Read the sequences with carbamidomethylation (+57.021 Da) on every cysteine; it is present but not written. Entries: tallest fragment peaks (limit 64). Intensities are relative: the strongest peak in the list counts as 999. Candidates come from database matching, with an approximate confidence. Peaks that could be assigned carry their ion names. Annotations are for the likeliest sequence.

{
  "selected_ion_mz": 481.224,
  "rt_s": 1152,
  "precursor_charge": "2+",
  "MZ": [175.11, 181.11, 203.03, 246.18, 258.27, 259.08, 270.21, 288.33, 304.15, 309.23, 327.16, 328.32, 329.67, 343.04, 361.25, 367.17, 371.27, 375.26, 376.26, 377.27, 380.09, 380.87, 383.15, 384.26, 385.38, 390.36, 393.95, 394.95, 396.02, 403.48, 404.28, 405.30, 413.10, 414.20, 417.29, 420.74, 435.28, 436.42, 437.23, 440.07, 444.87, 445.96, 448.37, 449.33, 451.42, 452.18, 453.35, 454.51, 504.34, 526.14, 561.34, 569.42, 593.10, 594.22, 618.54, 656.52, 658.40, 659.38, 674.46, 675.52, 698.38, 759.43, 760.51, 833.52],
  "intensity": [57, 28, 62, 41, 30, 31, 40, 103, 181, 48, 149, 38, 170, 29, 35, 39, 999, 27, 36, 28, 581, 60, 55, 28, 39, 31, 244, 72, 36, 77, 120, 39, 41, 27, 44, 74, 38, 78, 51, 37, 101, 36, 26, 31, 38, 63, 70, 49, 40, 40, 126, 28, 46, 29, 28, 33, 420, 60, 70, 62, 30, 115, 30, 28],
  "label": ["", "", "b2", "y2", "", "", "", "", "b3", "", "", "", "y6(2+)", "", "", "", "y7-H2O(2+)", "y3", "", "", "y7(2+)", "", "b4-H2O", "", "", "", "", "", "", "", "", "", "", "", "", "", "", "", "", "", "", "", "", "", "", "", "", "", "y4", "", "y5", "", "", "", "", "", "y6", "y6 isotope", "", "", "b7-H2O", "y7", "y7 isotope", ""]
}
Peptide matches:
- AMTPGEEAR (prob. 99%)
Mods: none
Monoisotopic mass: 960.4335 Da
Intensity explained: 53%
Source protein: Succinyl-CoA:3-ketoacid-coenzyme A transferase (TCDM_01578, V5DQB8)
Organism: Trypanosoma cruzi
Neutral mass: 960.433 Da

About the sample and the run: The sample material stems from Trypanosoma cruzi Dm28c. Sample conditions: strain: Dm28c; treatment: pull-down bait TceIF4AIII. Enzyme used for proteolysis: trypsin. The measurements were made on LTQ Orbitrap XL ETD. Fragment m/z values are accurate only to about 0.5.